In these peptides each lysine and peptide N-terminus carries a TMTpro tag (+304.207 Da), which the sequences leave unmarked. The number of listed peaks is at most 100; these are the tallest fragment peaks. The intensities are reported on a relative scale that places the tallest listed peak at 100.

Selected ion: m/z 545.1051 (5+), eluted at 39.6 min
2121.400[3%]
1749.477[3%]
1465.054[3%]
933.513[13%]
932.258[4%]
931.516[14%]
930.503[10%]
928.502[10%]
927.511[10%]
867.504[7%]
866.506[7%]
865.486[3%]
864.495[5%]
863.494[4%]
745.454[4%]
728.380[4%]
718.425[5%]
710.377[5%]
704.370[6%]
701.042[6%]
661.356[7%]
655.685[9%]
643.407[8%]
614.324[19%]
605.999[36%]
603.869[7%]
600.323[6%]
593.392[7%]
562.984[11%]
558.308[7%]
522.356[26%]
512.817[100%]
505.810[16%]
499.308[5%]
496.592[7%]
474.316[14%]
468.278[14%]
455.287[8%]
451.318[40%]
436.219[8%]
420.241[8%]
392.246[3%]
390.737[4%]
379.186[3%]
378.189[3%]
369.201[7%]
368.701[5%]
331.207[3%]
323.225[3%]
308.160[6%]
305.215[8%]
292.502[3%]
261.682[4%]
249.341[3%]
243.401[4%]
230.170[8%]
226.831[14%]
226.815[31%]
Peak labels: {"451.32": "y1", "522.36": "y2", "261.68": "y2++", "593.39": "y3", "455.29": "b3++", "505.81": "b4++", "603.87": "b6++", "718.43": "b8++", "562.98": "b10+++", "606.00": "b11+++", "710.38": "b14+++", "305.22": "whole tag"}
Best match: GDKTPVTQHNEPSEAAK (secure, 98%)
Monoisotopic mass: 2720.4915 Da | Share of listed intensity explained: 29% | Cleavages seen: 9 of 16 | Species: Bdellovibrio bacteriovorus | Measured neutral mass: 2720.489 Da | Residues the ladder does not order: G1-K3, P5-V6, T7-Q8, H9-N10, P12-E14

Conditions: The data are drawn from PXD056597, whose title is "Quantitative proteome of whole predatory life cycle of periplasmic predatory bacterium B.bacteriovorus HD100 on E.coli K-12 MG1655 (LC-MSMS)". Material from Bdellovibrio bacteriovorus HD100 was analysed. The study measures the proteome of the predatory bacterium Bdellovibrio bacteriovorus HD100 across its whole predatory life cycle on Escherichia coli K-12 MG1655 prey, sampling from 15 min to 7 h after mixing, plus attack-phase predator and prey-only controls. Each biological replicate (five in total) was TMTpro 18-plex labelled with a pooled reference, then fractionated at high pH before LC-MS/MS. Digestion enzyme: trypsin. Data were collected on Orbitrap Fusion Lumos.